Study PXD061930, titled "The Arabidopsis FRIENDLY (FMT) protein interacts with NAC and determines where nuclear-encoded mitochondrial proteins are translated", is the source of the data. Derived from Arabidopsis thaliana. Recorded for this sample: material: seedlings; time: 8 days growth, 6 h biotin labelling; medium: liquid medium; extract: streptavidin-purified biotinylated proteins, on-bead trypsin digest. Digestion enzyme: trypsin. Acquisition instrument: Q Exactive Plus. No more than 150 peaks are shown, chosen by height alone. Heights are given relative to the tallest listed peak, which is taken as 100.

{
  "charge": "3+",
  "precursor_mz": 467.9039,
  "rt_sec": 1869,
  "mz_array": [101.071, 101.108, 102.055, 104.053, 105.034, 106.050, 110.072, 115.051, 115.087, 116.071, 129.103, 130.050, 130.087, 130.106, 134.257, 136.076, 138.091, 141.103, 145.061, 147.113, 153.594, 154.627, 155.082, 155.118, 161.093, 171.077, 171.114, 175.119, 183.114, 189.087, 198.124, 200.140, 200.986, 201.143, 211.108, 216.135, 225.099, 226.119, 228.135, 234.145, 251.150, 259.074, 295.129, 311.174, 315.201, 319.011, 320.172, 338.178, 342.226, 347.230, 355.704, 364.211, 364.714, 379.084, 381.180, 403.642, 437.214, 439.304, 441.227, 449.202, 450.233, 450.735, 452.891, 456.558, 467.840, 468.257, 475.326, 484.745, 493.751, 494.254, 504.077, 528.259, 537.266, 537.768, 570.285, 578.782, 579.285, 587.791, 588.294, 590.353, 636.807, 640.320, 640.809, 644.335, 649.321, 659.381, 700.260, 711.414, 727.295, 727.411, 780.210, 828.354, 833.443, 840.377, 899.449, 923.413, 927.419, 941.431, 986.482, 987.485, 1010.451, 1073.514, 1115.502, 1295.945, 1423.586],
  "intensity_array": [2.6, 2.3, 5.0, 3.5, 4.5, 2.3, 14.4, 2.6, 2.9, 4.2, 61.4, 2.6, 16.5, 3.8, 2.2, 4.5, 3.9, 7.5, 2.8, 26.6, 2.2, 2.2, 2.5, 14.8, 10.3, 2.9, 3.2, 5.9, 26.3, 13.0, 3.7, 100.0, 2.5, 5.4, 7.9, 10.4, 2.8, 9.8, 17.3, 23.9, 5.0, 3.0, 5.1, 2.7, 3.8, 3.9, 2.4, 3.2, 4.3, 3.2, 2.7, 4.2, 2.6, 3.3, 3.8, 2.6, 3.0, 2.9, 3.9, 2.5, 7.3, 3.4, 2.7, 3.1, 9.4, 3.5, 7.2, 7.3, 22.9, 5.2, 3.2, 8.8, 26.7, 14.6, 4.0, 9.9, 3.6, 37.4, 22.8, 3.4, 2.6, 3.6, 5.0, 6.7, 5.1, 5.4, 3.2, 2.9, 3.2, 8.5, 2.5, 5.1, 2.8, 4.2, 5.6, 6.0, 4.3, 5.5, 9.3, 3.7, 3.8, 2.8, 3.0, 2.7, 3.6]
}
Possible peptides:
1) NLTSSGDHDKISK (99%)
Modifications: none
Chemical formula: C57H96N18O23
Monoisotopic mass: 1400.6896 Da
Mass error: +0.2 ppm
Intensity explained: 64%
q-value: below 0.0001
Precursor neutral mass: 1400.690 Da
Stretches of unproven order: G6-D7
Fragment annotation: y1 +K 147.11 | y2 +S 234.15 | y3 +I 347.23 | y4 +K 475.33 | y5 +D 590.35 | y6 +H 727.41 | y6(2+) 364.21 | y8(2+) +GD 450.23 | y9(2+) +S 493.75 | y10(2+) +S 537.27 | y11(2+) +T 587.79 | y12(2+) +L 644.34 | b2 +NL 228.14 | y1-H2O 129.10 | y1-NH3 130.09 | y2-H2O 216.14 | y8-H2O(2+) 441.23 | y9-H2O(2+) 484.75 | y10-H2O(2+) 528.26 | y11-H2O(2+) 578.78 | b2-NH3 211.11 | b3-H2O 311.17 | a2 200.14 | SG internal 145.06 | TS-CO internal 161.09 | TS-H2O internal 171.08 | TS internal 189.09 | imm(K) 101.11 | imm(H) 110.07 | y1-H2O 13C 130.11 | a2 13C 201.14 | y6(2+) 13C 364.71 | y8(2+) 13C 450.74 | y9(2+) 13C 494.25 | y10(2+) 13C 537.77 | y11-H2O(2+) 13C 579.29 | y11(2+) 13C 588.29